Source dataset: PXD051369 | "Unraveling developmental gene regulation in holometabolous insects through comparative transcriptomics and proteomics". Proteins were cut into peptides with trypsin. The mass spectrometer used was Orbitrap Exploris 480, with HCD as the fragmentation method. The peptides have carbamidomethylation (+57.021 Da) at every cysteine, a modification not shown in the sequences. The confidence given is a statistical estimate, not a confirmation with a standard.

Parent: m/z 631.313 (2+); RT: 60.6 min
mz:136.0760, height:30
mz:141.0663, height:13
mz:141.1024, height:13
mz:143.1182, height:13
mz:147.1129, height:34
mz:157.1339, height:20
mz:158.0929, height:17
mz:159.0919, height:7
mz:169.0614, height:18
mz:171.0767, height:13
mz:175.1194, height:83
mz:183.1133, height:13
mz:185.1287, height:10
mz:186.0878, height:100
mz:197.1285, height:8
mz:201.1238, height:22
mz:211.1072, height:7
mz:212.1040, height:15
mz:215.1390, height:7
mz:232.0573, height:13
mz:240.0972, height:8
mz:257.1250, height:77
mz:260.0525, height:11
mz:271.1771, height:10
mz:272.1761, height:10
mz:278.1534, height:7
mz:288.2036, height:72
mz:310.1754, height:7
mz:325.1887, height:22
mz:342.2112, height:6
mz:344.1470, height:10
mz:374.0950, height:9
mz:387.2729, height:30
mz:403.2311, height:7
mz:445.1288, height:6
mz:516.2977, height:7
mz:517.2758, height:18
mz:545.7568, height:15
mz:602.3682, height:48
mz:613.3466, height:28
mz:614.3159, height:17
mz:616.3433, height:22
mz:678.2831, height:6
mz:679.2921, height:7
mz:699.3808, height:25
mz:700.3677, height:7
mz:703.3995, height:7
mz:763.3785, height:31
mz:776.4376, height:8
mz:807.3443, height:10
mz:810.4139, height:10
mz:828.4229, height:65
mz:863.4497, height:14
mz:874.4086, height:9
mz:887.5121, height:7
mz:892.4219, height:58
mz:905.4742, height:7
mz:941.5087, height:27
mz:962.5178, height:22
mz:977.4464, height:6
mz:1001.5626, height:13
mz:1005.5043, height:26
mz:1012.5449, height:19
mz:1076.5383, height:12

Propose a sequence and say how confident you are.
{"ANALEM[+15.9949]VNDIR": "99%"}

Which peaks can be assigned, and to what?
internal AL-CO (157.1339); a(2)+ (158.0929); b(2)-NH3+ (169.0614); y(1)+ (175.1194); internal AL (185.1287); b(2)+ (186.0878); b(3)-NH3+ (240.0972); b(3)+ (257.1250); y(2)-NH3+ (271.1771); y(2)+ (288.2036); y(3)+ (403.2311); y(4)+ (517.2758); y(5)+ (616.3433); y(6)-CH4SO+ (699.3808); y(6)+ (763.3785); y(7)-CH4SO+ (828.4229); y(7)-H2O+ (874.4086); y(7)+ (892.4219); y(8)-CH4SO+ (941.5087); y(8)+ (1005.5043); y(9)-CH4SO+ (1012.5449); y(9)+ (1076.5383)

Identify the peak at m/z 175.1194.
m/z 175.1194 = y(1)+; the last residue (R), charge 1+.

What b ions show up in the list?
b2 and b3.